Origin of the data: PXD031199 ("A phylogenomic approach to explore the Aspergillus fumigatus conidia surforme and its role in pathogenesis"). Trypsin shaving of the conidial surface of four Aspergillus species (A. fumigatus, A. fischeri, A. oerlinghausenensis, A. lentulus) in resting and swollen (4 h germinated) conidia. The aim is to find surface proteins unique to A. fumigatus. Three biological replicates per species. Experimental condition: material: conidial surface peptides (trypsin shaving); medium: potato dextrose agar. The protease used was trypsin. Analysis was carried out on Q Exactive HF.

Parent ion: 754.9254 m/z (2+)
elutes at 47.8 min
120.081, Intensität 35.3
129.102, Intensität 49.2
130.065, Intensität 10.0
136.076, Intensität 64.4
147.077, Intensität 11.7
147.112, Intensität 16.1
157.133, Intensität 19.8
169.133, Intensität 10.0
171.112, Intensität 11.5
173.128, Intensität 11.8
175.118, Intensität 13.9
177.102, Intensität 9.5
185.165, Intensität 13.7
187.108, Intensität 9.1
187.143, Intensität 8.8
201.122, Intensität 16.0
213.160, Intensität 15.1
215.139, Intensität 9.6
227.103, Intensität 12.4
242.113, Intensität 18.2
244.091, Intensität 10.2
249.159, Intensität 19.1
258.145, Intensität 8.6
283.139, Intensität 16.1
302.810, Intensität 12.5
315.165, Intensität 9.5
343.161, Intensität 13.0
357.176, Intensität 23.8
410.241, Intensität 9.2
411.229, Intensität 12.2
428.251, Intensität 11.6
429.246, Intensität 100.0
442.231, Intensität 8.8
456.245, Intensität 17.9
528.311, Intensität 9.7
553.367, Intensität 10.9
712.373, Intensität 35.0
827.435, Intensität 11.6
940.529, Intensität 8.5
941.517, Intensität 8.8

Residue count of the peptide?
16 residues long.

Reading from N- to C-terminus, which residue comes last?
Lysine, symbol K.

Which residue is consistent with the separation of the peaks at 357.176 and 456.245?
The residue mass of valine (V) is 99.068, which matches the gap of 99.069.

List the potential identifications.
LGADVILGGGQVPGQK [0.99]

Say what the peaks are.
y1 +K (147.112) | y4 +PGQ (429.246) | y5 +V (528.311) | y9 (827.435) | b2 +LG (171.112) | b4 +AD (357.176) | b5 +V (456.245) | y1-H2O (129.102) | y2-NH3 (258.145) | y3-NH3 (315.165) | a5 (428.251) | int GAD (244.091) | int PGQ (283.139) | int GADV (343.161)

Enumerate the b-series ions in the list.
b2, b4 and b5.

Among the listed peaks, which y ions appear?
y1, y4, y5 and y9.

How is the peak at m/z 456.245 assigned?
m/z 456.245: b5, the first 5 residues (LGADV), charge 1+.

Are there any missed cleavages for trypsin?
No missed cleavages.